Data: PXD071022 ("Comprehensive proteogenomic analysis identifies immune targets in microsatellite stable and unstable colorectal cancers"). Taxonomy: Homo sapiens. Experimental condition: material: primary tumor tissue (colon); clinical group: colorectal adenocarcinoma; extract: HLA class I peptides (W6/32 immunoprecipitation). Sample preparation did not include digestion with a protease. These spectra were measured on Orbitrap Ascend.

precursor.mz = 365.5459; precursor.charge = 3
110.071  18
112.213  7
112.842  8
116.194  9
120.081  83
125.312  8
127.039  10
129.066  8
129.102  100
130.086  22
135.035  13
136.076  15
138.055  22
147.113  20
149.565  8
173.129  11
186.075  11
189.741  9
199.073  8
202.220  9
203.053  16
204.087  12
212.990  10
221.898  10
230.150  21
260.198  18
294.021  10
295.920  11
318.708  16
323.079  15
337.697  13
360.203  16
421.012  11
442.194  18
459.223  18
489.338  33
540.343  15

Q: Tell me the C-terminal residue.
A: Lysine, i.e. K.

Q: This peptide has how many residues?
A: 9 residues in total.

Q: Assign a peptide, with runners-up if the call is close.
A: KTNDFTKIK - very high, 99%

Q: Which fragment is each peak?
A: 129.102 -> y1-H2O, 120.081 -> immonium F, 489.338 -> y4, 130.086 -> y1-NH3, 230.150 -> b2, 147.113 -> y1, 442.194 -> b4-NH3, 260.198 -> y2, 459.223 -> b4, 318.708 -> y5++

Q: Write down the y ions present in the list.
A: y1, y2, y4 and y5.

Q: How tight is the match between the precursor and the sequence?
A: m/z calculated: 365.5450. Resulting error: +2.5 ppm.